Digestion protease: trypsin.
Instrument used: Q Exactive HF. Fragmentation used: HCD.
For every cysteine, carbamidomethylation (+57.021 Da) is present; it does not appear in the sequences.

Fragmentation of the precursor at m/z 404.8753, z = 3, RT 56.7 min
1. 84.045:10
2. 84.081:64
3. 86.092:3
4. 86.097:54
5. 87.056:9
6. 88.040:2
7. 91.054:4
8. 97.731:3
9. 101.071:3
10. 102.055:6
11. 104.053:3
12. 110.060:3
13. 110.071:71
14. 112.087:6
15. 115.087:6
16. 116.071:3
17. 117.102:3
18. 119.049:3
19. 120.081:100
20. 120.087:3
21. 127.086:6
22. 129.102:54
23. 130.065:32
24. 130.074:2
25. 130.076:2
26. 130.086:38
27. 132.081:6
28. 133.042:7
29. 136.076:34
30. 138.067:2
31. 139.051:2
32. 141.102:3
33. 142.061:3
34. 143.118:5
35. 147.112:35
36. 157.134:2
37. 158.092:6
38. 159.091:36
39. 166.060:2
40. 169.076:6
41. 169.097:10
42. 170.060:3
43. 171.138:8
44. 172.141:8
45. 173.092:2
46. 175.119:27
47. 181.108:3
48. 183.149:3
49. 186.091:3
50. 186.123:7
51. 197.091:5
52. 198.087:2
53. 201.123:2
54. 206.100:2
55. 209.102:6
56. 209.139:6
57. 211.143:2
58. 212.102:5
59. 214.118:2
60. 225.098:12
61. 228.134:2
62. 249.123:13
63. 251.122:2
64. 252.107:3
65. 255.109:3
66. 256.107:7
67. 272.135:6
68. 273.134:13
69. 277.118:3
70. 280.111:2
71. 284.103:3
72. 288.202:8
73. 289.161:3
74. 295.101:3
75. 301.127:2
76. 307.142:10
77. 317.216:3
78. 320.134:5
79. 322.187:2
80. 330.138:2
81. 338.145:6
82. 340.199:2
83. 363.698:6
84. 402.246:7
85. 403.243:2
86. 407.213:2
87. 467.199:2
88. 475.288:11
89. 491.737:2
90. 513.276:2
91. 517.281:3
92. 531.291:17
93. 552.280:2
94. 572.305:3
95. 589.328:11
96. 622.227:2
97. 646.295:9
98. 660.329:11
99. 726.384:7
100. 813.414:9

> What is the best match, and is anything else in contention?
VNWSHNGTGIK
ID confidence: near certain

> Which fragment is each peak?
imm. H at 110.07 | imm. K-NH3 at 84.08 | imm. L/I at 86.10 | y(1)-H2O at 129.10 | y(1)-NH3 at 130.09 | imm. W at 159.09 | y(1) at 147.11 | y(6) at 589.33 | y(5) at 475.29 | y(8) at 813.41 | imm. N at 87.06 | y(7) at 726.38 | a(2) at 186.12 | y(7)^2 at 363.70 | b(2)-NH3 at 197.09 | y(3) at 317.22 | y(6)-NH3 at 572.31 | y(9)-NH3^2 at 491.74 | int(NGTG) at 330.14 | b(2) at 214.12 | y(4)-NH3^2 at 201.12 | y(8)^2 at 407.21

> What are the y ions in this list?
y1, y3, y5, y6, y7 and y8.